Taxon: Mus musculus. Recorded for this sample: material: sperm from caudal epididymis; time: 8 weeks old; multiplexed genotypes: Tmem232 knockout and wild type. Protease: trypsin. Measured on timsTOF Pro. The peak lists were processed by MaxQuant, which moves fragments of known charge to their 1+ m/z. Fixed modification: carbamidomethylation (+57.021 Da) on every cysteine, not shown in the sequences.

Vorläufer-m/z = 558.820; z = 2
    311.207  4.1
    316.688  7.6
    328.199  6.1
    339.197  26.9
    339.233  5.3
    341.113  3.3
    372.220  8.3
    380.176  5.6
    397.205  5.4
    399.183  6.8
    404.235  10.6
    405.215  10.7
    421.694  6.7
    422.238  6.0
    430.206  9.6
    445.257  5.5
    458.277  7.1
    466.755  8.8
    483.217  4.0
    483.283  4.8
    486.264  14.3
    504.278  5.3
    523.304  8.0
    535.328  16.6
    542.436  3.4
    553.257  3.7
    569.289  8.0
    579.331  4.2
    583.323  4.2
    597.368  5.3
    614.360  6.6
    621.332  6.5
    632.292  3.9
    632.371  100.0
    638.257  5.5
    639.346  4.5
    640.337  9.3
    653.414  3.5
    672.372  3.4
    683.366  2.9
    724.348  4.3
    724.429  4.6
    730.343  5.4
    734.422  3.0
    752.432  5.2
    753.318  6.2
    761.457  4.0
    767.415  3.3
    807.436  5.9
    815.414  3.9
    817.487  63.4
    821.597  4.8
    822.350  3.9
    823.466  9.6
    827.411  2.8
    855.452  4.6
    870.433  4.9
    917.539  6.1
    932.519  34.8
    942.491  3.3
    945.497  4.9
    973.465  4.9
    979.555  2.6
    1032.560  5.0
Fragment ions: 422.238 = y3+ +QFK, 535.328 = y4+ +L, 632.371 = y5+ +P, 316.688 = y5++, 817.487 = y7+ +GK, 932.519 = y8+ +D, 466.755 = y8++, 523.304 = y9++ +L, 823.466 = b8+, 405.215 = y3-NH3+, 372.220 = y6-NH3++, 339.197 = b7-H2O++
Match: ALDGKPLQFK
Reliability: confident
Competing matches: none
PTMs: none; Theoretical neutral mass: 1115.6339 Da; From protein: SPATA31 subfamily H member 1 (Spata31h1, A0A1W2P6U8); Position in protein: 2468-2477; Organism: Mus musculus; Measured neutral mass: 1115.625 Da; Stretches of unproven order: G4-K5, F9-K10